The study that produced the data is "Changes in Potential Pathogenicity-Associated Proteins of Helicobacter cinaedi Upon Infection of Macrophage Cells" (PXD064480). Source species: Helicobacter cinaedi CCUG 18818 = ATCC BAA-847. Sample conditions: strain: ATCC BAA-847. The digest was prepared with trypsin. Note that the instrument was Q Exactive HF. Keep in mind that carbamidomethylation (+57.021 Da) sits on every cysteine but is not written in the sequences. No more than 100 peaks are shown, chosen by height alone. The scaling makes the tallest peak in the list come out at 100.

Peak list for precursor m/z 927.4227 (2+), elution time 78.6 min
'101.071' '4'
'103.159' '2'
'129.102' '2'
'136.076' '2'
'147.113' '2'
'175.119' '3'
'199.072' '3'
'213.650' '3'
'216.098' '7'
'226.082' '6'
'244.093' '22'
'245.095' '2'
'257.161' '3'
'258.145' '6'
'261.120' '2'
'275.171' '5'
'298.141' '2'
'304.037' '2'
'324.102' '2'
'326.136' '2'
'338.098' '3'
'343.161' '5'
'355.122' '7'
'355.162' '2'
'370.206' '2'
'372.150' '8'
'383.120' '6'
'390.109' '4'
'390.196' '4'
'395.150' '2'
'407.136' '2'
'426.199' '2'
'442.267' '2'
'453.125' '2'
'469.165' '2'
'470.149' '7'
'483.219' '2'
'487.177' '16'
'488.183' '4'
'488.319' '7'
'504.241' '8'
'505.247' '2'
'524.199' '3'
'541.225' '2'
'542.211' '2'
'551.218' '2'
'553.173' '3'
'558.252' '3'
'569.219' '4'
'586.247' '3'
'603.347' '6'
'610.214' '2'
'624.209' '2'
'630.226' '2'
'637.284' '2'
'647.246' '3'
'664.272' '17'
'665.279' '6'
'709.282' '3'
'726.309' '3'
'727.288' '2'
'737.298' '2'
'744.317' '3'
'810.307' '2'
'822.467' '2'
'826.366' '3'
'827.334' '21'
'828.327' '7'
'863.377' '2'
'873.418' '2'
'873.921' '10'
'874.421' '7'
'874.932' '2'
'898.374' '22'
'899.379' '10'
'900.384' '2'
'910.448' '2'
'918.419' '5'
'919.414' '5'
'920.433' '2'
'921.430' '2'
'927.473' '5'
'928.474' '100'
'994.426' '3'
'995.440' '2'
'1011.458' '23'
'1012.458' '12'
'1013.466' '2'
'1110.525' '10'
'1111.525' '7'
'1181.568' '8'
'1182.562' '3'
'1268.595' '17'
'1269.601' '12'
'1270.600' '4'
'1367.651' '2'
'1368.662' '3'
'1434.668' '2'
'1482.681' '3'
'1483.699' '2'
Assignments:
147.113 → y1 +K
275.171 → y2 +Q
390.196 → y3 +D
504.241 → y4 +N
664.272 → y5 +C
827.334 → y6 +Y
898.374 → y7 +A
1011.458 → y8 +L
1110.525 → y9 +V
1181.568 → y10 +A
1268.595 → y11 +S
1367.651 → y12 +V
1482.681 → y13 +D
244.093 → b2 +NE
372.150 → b3 +Q
487.177 → b4 +D
586.247 → b5 +V
744.317 → b7 +SA
129.102 → y1-18
257.161 → y2-18
258.145 → y2-17
647.246 → y5-17
810.307 → y6-17
994.426 → y8-17
226.082 → b2-18
355.122 → b3-17
469.165 → b4-18
470.149 → b4-17
569.219 → b5-17
726.309 → b7-18
727.288 → b7-17
216.098 → a2
558.252 → a5
918.419 → precursor-18^2
324.102 → internal-YC
343.161 → internal-QDV
390.109 → internal-CND
553.173 → internal-YCND
101.071 → Imm-Q
136.076 → Imm-Y
245.095 → b2 iso1
488.183 → b4 iso1
505.247 → y4 iso1
665.279 → y5 iso1
899.379 → y7 iso1
900.384 → y7 iso2
1012.458 → y8 iso1
1013.466 → y8 iso2
1111.525 → y9 iso1
1182.562 → y10 iso1
1269.601 → y11 iso1
1270.600 → y11 iso2
1368.662 → y12 iso1
First choice: NEQDVSAVLAYCNDQK
Posterior probability: 0.99
Competing matches: none close
Precursor mass error: +2.5 ppm
Intensity explained: 59%
Bonds covered: 14 of 15
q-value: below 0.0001
Protein: Glycolate oxidase (glcD, A0AAI8MPB1)
Protein positions: 48-63
Taxon: Helicobacter cinaedi